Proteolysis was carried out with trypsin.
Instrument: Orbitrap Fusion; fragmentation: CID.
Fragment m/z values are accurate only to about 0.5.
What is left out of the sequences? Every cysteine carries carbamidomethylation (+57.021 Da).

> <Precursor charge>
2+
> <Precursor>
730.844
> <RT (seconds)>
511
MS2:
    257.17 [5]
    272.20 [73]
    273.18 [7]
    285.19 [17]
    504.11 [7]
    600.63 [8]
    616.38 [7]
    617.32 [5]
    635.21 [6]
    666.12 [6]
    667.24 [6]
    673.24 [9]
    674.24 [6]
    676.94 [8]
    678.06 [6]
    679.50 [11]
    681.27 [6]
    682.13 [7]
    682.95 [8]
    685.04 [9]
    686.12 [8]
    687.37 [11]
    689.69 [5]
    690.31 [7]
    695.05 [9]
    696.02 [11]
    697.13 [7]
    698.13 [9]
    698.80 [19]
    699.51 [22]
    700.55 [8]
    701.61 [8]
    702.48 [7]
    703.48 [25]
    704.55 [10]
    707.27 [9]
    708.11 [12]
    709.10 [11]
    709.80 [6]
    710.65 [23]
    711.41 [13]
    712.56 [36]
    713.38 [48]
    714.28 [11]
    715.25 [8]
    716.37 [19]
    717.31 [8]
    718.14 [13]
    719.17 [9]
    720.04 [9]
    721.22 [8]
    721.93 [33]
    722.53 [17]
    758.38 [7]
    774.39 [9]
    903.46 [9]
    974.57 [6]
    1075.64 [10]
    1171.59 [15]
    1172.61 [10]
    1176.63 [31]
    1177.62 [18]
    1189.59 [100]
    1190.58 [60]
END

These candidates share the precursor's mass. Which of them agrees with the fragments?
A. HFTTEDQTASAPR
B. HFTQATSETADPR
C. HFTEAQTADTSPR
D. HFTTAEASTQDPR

Best fit: D
Totals of matched b and y ions: 7 for A, 6 for B, 6 for C and 12 for D.

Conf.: high
Peak annotations: a(2) (257.17) | y(2) (272.20) | b(2) (285.19) | y(5) (616.38) | b(6) (687.37) | y(6) (703.48) | y(6) iso1 (704.55) | prec-H2O++ (721.93) | b(7) (758.38) | y(7) (774.39) | y(8) (903.46) | y(9) (974.57) | y(10) (1075.64) | b(11)-H2O (1171.59) | b(11)-H2O iso1 (1172.61) | y(11) (1176.63) | y(11) iso1 (1177.62) | b(11) (1189.59) | b(11) iso1 (1190.58)